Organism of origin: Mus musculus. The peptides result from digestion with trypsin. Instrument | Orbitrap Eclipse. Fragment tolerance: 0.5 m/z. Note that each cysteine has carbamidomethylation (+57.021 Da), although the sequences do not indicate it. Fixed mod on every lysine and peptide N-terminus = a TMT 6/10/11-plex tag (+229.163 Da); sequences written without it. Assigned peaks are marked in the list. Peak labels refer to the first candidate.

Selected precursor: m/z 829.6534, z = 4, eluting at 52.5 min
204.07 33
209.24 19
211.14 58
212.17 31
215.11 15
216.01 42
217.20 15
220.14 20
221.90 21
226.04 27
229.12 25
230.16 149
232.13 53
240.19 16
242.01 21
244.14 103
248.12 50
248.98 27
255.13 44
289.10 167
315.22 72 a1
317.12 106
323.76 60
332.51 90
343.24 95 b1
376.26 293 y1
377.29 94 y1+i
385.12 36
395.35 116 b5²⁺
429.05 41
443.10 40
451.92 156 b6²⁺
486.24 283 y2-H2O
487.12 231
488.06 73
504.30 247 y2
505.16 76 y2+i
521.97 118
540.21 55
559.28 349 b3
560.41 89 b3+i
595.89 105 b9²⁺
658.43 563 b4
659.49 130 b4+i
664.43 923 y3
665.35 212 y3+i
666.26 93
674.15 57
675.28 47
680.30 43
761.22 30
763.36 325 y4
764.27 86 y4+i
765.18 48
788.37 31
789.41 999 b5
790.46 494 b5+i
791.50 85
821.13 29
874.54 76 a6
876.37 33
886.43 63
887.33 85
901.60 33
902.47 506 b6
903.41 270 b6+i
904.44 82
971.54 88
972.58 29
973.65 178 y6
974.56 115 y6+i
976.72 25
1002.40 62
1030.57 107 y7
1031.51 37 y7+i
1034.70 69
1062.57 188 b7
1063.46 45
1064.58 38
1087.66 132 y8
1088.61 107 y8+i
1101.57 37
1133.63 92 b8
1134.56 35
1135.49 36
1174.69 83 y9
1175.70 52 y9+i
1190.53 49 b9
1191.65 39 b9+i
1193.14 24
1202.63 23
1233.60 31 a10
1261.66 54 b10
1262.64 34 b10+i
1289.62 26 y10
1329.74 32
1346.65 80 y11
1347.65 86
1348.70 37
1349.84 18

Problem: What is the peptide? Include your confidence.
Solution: ITDVMICAGASGVSSCMGDSGGPLVCQK [confident, 99%]